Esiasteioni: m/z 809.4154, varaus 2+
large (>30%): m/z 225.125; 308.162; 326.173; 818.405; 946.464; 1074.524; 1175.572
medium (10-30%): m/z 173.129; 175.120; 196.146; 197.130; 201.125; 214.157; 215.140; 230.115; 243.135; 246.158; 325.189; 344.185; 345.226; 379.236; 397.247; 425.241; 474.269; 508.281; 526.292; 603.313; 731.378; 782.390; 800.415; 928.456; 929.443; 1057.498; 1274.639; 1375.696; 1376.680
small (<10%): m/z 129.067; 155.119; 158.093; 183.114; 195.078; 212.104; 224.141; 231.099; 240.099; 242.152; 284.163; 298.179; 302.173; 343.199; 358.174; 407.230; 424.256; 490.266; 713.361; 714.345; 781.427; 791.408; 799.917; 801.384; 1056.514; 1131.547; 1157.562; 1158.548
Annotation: 158.093 [y1-NH3]; 173.129 [TV-CO internal]; 175.120 [y1]; 183.114 [TV-H2O internal]; 197.130 [LT-H2O internal]; 201.125 [TV internal]; 212.104 [TQ-H2O internal]; 214.157 [a2]; 215.140 [LT internal]; 224.141 [b2-H2O]; 225.125 [b2-NH3]; 230.115 [TQ internal]; 242.152 [b2]; 246.158 [y2]; 284.163 [TVT-H2O internal]; 302.173 [TVT internal]; 325.189 [b3-H2O]; 326.173 [b3-NH3]; 343.199 [b3]; 345.226 [y3]; 358.174 [TQQ internal]; 424.256 [b4-H2O]; 425.241 [b4-NH3]; 474.269 [y4]; 526.292 [b5-NH3]; 603.313 [y5]; 713.361 [y6-H2O]; 714.345 [y6-NH3]; 731.378 [y6]; 781.427 [b7-H2O]; 799.917 [precursor-H2O^2]; 800.415 [precursor-NH3^2]; 801.384 [y7-NH3]; 818.405 [y7]; 928.456 [y8-H2O]; 929.443 [y8-NH3]; 946.464 [y8]; 1056.514 [y9-H2O]; 1057.498 [y9-NH3]; 1074.524 [y9]; 1157.562 [y10-H2O]; 1158.548 [y10-NH3]; 1175.572 [y10]; 1274.639 [y11]; 1375.696 [y12]
Putative peptide: QLTVTQQSQEEVAR at M+1
Reliability: strong, 90%
PTMs: none; Bonds covered: 12 of 13; Taxon: Homo sapiens; Measured neutral mass: 1616.816 Da (M+1 peak)

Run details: The sample comes from Homo sapiens. Peptides were produced with trypsin as the protease. The fragments were produced by HCD.